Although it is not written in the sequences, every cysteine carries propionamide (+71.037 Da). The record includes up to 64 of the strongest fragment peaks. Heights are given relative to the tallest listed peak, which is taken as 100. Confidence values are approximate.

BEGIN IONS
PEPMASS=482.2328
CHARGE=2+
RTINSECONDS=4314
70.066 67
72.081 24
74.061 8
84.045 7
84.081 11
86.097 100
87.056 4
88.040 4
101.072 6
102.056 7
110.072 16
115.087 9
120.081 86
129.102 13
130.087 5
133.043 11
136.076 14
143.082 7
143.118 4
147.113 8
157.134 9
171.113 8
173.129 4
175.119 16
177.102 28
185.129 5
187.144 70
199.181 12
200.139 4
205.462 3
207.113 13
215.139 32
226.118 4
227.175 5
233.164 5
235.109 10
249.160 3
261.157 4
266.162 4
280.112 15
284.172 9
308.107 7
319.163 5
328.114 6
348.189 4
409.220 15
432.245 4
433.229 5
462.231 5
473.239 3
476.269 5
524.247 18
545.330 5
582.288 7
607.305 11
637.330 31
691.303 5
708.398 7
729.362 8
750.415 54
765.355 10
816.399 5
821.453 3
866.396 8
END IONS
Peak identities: y1 +K (147.113), y2 +N (261.157), y3 +S (348.189), y5 +SF (582.288), y6 +F (729.362), y7 +S (816.399), b2 +FS (235.109), y1-H2O (129.102), y1-NH3 (130.087), a2 (207.113), imm K-NH3 (84.081), imm N (87.056), imm F (120.081)
Top hit: FSFSFSNK
ID confidence: confident, 99%
Also possible: none
Modifications: none; Chemical formula: C46H62N10O13; Monoisotopic mass: 962.4498 Da; Precursor mass error: +1.3 ppm; Share of listed intensity explained: 20%; Bonds covered: 6 of 7; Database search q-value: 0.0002; Neutral mass: 962.451 Da; Order not fixed by the main ion series: S4-F5

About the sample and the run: Species sampled: Homo sapiens. The study examines how H3.3K27M oncohistones drive CREB5/ID1 expression to sustain stem-like states in diffuse intrinsic pontine glioma (DIPG) cells, and how CREB5 works with the chromatin remodeler BRG1. This dataset is an anti-Flag immunoprecipitation mass spectrometry experiment in DIPG cells, comparing a Flag-tagged bait with an empty vector control. The enzyme used for digestion was trypsin. Fragment spectra were generated by HCD and measured on Q Exactive HF.